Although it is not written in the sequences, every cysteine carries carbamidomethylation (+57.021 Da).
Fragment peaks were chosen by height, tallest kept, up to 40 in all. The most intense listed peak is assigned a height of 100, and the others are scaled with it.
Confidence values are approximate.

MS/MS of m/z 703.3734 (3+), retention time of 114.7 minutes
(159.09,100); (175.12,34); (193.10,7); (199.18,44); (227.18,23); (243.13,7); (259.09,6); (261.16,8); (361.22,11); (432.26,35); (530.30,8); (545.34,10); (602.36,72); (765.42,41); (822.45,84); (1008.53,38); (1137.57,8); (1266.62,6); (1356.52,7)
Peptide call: ILSAATTALEEWGYGLASVR [very strong, 99%]
Mods: none | Formula: C95H150N24O30 | Calculated monoisotopic mass: 2107.0950 Da | Share of listed intensity explained: 93% | Observed mass: 2107.098 Da | Order taken from the database: S3-L9, S18-V19
Fragment annotation: 159.09 Imm-W | 175.12 y1 | 199.18 a2 | 227.18 b2 | 243.13 int(LE) | 361.22 y3 | 432.26 y4 | 545.34 y5 | 602.36 y6 | 765.42 y7 | 822.45 y8 | 1008.53 y9 | 1137.57 y10 | 1266.62 y11

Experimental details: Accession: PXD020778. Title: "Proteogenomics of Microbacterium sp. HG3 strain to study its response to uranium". Taxon: Microbacterium sp. Sample conditions: strain: HG3. Digested with trypsin. What were the spectra measured on? Q Exactive HF.